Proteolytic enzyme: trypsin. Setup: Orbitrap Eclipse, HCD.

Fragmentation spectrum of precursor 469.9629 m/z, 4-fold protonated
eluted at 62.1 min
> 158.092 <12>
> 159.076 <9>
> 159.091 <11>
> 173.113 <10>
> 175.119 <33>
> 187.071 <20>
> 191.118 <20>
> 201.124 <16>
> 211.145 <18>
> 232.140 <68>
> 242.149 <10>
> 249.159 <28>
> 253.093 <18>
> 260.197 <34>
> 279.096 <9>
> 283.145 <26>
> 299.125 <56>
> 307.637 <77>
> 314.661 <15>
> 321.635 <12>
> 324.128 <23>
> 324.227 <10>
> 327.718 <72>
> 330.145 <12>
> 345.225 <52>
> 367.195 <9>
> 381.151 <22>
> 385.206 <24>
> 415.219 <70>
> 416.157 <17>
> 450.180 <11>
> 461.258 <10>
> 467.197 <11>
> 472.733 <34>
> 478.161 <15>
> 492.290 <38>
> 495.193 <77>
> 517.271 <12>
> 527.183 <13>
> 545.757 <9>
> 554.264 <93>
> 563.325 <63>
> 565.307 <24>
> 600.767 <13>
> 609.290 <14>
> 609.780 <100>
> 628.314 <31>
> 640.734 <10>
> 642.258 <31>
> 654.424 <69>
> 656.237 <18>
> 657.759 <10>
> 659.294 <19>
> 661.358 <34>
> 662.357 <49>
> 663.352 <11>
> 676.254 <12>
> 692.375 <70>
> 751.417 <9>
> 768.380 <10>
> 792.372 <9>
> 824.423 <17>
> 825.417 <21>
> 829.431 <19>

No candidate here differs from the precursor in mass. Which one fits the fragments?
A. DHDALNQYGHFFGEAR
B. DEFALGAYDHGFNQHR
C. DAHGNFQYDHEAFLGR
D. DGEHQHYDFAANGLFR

Answer: C
b and y ions matched in the spectrum: 2 for A, 1 for B, 19 for C and 2 for D.

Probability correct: 99%
Peak assignments: 175.119 is y1, 232.140 is y2, 345.225 is y3, 173.113 is y3²⁺, 492.290 is y4, 563.325 is y5, 692.375 is y6, 829.431 is y7, 415.219 is y7²⁺, 472.733 is y8²⁺, 554.264 is y9²⁺, 187.071 is b2, 324.128 is b3, 381.151 is b4, 495.193 is b5, 642.258 is b6, 321.635 is b6²⁺, 467.197 is b8²⁺, 657.759 is b11²⁺, 158.092 is y1-NH3, 545.757 is y9-NH3²⁺, 609.290 is y10-H2O²⁺, 609.780 is y10-NH3²⁺, 478.161 is b5-NH3, 159.076 is a2, 253.093 is int(DH), 279.096 is int(YD), 416.157 is int(YDH)